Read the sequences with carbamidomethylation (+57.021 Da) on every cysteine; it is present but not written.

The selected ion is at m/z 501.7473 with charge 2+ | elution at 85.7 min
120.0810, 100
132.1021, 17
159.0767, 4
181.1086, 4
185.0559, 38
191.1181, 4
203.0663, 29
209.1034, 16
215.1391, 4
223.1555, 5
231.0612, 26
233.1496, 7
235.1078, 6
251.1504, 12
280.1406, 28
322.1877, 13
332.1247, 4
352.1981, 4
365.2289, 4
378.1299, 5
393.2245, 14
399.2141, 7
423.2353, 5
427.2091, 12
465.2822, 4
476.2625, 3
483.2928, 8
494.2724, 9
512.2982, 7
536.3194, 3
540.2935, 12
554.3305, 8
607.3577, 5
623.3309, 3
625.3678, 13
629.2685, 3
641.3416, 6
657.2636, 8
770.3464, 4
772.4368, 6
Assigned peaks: 132.1021 y(1) +L, 233.1496 y(2) +T, 483.2928 y(4) +HL, 554.3305 y(5) +A, 625.3678 y(6) +A, 772.4368 y(7) +F, 231.0612 b(2) +DD, 378.1299 b(3) +F, 657.2636 b(6) +AAH, 770.3464 b(7) +L, 215.1391 y(2)-H2O, 465.2822 y(4)-H2O, 536.3194 y(5)-H2O, 607.3577 y(6)-H2O, 203.0663 a(2), 629.2685 a(6), 181.1086 internal AH-CO, 209.1034 internal AH, 223.1555 internal HL-CO, 251.1504 internal HL, 280.1406 internal AAH, 322.1877 internal AHL, 352.1981 internal HLT, 393.2245 internal AAHL, 423.2353 internal AHLT, 427.2091 internal FAAH, 120.0810 F immonium
Best candidate: DDFAAHLTL
ID confidence: firm
Runners-up: none
Modified residues: none | Bonds covered: 7 of 8 | Observed mass: 1001.480 Da | Termini: one end was not made by the enzyme | Residues whose order the peaks leave open: none

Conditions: Protease: Asp-N. Acquisition: HCD on Orbitrap Exploris 480.